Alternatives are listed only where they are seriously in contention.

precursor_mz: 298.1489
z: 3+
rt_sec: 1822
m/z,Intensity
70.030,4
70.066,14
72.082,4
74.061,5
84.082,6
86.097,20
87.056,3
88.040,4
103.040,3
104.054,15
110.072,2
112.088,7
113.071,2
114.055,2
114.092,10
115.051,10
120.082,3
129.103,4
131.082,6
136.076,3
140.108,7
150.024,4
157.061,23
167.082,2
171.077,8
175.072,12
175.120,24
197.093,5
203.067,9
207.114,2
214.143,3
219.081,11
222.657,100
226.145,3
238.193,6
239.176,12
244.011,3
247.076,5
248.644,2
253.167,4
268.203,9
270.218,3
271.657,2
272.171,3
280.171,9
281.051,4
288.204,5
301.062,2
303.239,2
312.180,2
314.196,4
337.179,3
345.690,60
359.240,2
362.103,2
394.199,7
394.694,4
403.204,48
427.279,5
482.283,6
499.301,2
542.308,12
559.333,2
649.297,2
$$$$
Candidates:
#1 SDMDLRR | 0.99
Formula: C34H61N13O13S | Monoisotopic mass: 891.4233 Da | Error: +1.8 ppm | Backbone bonds with an ion: 5 of 6 | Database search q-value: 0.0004 | Order taken from the database: L5-R6
Interpreted peaks: 175.12 y1; 222.66 y3++; 559.33 y4; 280.17 y4++; 345.69 y5++; 403.20 y6++; 203.07 b2; 314.20 y2-NH3; 427.28 y3-NH3; 214.14 y3-NH3++; 542.31 y4-NH3; 271.66 y4-NH3++; 337.18 y5-NH3++; 394.20 y6-H2O++; 394.69 y6-NH3++; 175.07 a2; 219.08 DM-CO internal; 247.08 DM internal; 362.10 DMD internal; 86.10 immonium L/I; 88.04 immonium D; 104.05 immonium M; 112.09 immonium R-NH3

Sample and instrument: The sample derives from Homo sapiens. The sample: strain: U2OS; material: cells (histone gel bands from total extract). The sample was digested using trypsin. Peptides were fragmented with HCD and the spectra were recorded on Q Exactive HF.